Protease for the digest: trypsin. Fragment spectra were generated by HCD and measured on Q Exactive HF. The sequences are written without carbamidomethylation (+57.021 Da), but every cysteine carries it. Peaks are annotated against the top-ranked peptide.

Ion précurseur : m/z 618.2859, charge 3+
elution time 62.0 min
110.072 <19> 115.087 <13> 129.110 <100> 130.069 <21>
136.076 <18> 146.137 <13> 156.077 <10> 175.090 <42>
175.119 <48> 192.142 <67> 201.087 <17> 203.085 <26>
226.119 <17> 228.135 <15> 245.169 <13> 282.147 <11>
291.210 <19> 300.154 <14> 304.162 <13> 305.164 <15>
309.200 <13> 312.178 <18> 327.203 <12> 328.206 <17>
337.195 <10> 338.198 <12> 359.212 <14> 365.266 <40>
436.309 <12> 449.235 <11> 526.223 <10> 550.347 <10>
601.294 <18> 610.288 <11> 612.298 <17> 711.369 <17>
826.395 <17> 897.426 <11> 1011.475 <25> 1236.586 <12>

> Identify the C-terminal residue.
Residue: arginine (R).

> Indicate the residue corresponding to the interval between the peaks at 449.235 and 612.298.
Observed difference: 163.063. Matching residue: tyrosine (Y). Residue mass: 163.063.

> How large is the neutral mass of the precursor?
1851.836 Da; that is (m/z − 1.00728) times 3.

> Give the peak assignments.
175.119,y1
312.178,y2
449.235,y3
612.298,y4
711.369,y5
826.395,y6
897.426,y7
1011.475,y8
1236.586,y10
203.085,b2
610.288,y10-NH3++
175.090,a2
300.154,int ADI
526.223,int PQNAD
110.072,imm. H
136.076,imm. Y

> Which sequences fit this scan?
{"MAADIDPQNADVYHHR": "99%"}

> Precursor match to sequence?
theoretical_mz=618.2847; error=+2.0 ppm.